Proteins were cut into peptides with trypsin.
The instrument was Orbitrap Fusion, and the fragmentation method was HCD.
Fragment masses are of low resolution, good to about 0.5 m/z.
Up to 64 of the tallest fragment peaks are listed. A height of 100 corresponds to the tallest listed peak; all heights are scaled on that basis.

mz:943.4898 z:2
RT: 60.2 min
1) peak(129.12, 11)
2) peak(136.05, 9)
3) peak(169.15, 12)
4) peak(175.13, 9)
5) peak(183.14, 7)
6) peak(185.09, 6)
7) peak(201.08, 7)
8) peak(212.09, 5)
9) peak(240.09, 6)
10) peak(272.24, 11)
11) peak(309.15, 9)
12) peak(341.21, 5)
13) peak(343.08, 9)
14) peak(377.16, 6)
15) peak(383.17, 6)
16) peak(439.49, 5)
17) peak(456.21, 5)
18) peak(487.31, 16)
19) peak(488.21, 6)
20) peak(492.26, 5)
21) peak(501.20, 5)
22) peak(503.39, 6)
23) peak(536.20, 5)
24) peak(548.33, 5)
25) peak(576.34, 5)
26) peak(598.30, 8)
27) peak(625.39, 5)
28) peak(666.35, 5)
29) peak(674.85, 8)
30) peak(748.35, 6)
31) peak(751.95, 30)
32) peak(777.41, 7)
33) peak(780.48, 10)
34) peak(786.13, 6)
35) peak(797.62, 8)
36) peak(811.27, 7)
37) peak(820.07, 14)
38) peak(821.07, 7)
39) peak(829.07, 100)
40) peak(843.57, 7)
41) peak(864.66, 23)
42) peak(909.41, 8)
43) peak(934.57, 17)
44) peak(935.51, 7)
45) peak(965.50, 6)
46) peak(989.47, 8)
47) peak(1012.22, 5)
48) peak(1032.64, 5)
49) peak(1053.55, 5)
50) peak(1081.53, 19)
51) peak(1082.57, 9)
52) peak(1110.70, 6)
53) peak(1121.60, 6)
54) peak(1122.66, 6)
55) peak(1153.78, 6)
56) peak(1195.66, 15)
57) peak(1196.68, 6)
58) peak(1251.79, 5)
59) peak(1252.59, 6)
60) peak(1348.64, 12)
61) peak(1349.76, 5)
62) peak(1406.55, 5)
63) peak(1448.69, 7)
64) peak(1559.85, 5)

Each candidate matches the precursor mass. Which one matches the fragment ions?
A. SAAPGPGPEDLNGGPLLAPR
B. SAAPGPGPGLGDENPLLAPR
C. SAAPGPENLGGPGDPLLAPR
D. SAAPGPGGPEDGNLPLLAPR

B, sequence SAAPGPGPGLGDENPLLAPR. Compare the matched b and y ions: 14 for A, 16 for B, 11 for C and 14 for D.

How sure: 99%
Peak assignments:
829.07 → y17^2
751.95 → y15^2
864.66 → y18^2
1081.53 → y10
934.57 → p-18^2
820.07 → y17-18^2
1348.64 → y13
272.24 → y2
780.48 → y7
309.15 → b4-18
343.08 → y3
175.13 → y1
1082.57 → y10 isotope
909.41 → y8
674.85 → y13^2
777.41 → a10
1349.76 → y13 isotope
456.21 → y4
666.35 → y6
1251.79 → y12
1559.85 → y16
212.09 → b3-18